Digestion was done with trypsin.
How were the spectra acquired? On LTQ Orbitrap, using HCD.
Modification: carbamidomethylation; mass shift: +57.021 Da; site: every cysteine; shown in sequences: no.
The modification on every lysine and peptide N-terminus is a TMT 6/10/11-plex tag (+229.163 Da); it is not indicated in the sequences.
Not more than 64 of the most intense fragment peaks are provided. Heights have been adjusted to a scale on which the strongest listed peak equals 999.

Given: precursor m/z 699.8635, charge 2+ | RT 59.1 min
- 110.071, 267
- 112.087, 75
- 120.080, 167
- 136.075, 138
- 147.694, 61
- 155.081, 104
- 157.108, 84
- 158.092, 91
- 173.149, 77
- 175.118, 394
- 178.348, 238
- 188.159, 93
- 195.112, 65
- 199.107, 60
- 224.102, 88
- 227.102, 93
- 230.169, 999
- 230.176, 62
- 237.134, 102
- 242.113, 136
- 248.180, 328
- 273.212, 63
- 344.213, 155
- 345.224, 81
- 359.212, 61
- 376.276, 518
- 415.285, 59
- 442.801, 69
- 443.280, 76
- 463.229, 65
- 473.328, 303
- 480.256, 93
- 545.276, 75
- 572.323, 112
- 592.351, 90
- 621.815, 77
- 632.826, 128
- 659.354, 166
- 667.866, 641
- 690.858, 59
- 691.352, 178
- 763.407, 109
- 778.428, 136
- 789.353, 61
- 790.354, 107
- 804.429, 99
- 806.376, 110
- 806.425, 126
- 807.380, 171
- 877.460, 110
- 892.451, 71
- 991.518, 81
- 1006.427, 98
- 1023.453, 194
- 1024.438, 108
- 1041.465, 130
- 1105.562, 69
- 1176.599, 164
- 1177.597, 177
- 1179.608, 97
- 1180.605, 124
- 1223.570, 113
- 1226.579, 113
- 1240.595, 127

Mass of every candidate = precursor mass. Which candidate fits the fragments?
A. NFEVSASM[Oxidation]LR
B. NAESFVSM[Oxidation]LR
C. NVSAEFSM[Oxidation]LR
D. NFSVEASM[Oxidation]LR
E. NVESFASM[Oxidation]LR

Best fit: E
Counting the matched b and y ions gives 4 for A, 3 for B, 4 for C, 4 for D and 7 for E.

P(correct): 99%
Matched peaks: 112.087 -> imm. R-NH3, 120.080 -> imm. F, 157.108 -> y1-H2O, 158.092 -> y1-NH3, 175.118 -> y1, 230.169 -> tag ion, 344.213 -> b1, 415.285 -> a2, 443.280 -> b2, 572.323 -> b3, 659.354 -> b4, 667.866 -> prec-CH4SO^2+, 690.858 -> prec-H2O^2+, 691.352 -> prec-NH3^2+, 763.407 -> y7-CH4SO, 778.428 -> a5, 806.425 -> b5, 877.460 -> b6, 892.451 -> y8-CH4SO, 991.518 -> y9-CH4SO